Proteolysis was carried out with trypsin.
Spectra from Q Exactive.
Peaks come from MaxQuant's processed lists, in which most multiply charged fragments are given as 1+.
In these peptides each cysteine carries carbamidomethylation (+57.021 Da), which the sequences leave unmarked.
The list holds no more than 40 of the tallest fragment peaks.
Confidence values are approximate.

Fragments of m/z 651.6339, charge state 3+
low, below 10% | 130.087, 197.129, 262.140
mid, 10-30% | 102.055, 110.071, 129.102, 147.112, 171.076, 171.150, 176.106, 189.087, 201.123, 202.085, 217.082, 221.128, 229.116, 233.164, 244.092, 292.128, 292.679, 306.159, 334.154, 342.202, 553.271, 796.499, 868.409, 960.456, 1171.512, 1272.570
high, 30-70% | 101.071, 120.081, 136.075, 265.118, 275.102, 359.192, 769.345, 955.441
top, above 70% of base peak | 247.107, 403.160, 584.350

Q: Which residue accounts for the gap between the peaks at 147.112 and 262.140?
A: Taking the difference yields 115.028, in agreement with aspartate (D), residue mass 115.027.

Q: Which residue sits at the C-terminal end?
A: K, that is, lysine.

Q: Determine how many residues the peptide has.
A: A total of 17 residues.

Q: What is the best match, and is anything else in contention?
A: EYQLFTSESVSEGHPDK - very strong, 99%

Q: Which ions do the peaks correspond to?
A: 101.071 [immonium Q] | 102.055 [a1] | 110.071 [immonium H] | 120.081 [immonium F] | 129.102 [y1-H2O] | 130.087 [y1-NH3] | 136.075 [immonium Y] | 147.112 [y1] | 171.076 [int TS-H2O] | 189.087 [int TS] | 217.082 [int SE] | 262.140 [y2] | 265.118 [a2] | 275.102 [b2-H2O] | 292.128 [int YQ] | 359.192 [y3] | 403.160 [b3-H2O] | 553.271 [y5] | 769.345 [y7] | 868.409 [y8] | 955.441 [y9] | 1171.512 [y11] | 1272.570 [y12]

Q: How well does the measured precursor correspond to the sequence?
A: Using the theoretical m/z of 651.6339, one obtains an error of 0.0 ppm.

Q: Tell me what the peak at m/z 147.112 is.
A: m/z: 147.112 | Ion: y1 | Description: the last residue (K), charge 1+

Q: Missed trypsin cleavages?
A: No.

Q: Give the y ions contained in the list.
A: y1, y2, y3, y5, y7, y8, y9, y11 and y12.